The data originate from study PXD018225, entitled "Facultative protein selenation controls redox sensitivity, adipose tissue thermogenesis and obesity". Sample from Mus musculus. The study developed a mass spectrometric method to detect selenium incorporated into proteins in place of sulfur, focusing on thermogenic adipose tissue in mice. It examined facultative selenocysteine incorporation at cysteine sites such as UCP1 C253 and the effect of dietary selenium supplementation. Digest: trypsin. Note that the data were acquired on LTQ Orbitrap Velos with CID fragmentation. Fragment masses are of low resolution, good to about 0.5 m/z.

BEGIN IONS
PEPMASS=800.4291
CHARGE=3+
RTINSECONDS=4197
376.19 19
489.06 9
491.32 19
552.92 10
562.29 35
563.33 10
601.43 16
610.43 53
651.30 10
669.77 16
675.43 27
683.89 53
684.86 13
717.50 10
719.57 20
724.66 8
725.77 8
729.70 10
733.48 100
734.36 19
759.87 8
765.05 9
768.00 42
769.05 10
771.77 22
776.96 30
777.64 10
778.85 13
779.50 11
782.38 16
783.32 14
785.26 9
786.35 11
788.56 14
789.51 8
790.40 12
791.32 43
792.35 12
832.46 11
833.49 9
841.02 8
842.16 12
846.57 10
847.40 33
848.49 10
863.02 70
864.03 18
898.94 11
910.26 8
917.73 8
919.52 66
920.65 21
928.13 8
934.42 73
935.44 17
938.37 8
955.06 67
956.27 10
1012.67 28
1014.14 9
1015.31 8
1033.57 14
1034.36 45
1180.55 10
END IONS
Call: [TMT6plex]-LHNGPDLQDFVSGDLADK[TMT6plex], high
Bond coverage: 11 of 17; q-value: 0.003; Protein's organism: Mus musculus
Annotation:
| m/z | ion |
|---|---|
| 376.19 | y1 |
| 491.32 | y2 |
| 552.92 | b8^2 |
| 562.29 | y3 |
| 563.33 | y3 iso1 |
| 601.43 | b9-18^2 |
| 610.43 | b9^2 |
| 651.30 | b4 |
| 675.43 | y4 |
| 683.89 | b10^2 |
| 733.48 | b11^2 |
| 759.87 | y12-18^2 |
| 768.00 | b12-18^2 |
| 776.96 | b12^2 |
| 790.40 | y5 |
| 847.40 | y6 |
| 848.49 | y6 iso1 |
| 863.02 | b14^2 |
| 919.52 | b15^2 |
| 934.42 | y7 |
| 935.44 | y7 iso1 |
| 955.06 | b16^2 |
| 1012.67 | b17^2 |
| 1033.57 | y8 |
| 1180.55 | y9 |